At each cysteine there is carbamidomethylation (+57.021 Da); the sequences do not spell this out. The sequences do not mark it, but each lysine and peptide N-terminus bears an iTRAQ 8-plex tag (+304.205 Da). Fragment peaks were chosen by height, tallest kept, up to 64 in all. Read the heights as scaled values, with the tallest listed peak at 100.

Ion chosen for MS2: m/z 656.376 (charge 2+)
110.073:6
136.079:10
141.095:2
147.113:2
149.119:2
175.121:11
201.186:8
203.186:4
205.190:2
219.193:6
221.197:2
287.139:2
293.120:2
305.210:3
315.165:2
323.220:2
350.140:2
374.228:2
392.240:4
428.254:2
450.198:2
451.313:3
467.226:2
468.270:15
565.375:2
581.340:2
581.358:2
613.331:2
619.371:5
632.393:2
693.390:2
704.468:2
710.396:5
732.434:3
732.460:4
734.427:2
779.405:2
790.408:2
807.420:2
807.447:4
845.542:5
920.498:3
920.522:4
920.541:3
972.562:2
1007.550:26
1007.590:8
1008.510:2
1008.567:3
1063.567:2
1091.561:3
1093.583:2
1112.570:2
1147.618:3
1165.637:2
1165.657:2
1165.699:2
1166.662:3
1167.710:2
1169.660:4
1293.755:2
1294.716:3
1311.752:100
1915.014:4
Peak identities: {"y1 +R": 175.12, "y3 +YE": 467.23, "y5 +LL": 693.39, "y6 +N": 807.45, "y7 +I": 920.52, "b1 +S": 392.24, "b3 +IN": 619.37, "b4 +L": 732.46, "b5 +L": 845.54, "y2-17": 287.14, "y3-17": 450.20, "y6-17": 790.41, "prec": 1311.75}
Peptide: SINLLYER
Confidence: 90%
Other contenders: none
PTMs: only the fixed ones
Monoisotopic mass: 1310.7501 Da
Intensity explained: 44%
Bond coverage: 6 of 7
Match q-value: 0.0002
Residues whose order the peaks leave open: Y6-E7

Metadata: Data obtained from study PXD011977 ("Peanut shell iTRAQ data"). Organism(s): Arachis hypogaea. Recorded for this sample: run type: fraction series; material: shell; extract: high-pH reversed-phase peptide fraction; itraq channels: mixed treatment conditions. Proteolytic enzyme: trypsin. Data were collected on TripleTOF 5600.